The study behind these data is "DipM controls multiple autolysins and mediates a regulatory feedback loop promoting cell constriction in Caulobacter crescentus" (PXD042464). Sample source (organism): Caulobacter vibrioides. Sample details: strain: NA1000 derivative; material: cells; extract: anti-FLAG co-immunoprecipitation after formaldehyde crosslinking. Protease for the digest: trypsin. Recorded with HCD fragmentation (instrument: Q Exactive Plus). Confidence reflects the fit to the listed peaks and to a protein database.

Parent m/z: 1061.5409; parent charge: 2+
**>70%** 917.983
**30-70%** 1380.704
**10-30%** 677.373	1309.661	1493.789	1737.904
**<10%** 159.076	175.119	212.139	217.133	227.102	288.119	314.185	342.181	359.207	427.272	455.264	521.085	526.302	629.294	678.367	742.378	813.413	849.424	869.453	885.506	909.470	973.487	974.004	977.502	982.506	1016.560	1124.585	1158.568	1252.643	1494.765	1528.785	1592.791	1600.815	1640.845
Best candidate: SAEPPFIAGGAFKGDQFGAVR
Match confidence: 0.99
Formula: C97H144N26O28 | Theoretical neutral mass: 2121.0643 Da | Precursor error: +1.4 ppm | Explained intensity: 84% | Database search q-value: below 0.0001 | Protein: Peptidase, M16 family (CCNA_02721, A0A0H3CCX1) | Protein positions: 364-384 | Taxon: Caulobacter vibrioides | Residues the ladder does not order: S1-A2, G10-A11, F12-K13, G14-D15, Q16-V20
Fragment matches:
159.076: b2
175.119: y1
227.102: EP internal
288.119: b3
342.181: PPF internal
455.264: PPFI internal
526.302: PPFIA internal
629.294: b6
677.373: y6
742.378: b7
813.413: b8
849.424: y8
869.453: y17 2+
909.470: y18-NH3 2+
917.983: y18 2+
982.506: y19 2+
1124.585: y10
1252.643: y12
1309.661: y13
1380.704: y14
1493.789: y15
1640.845: y16
1737.904: y17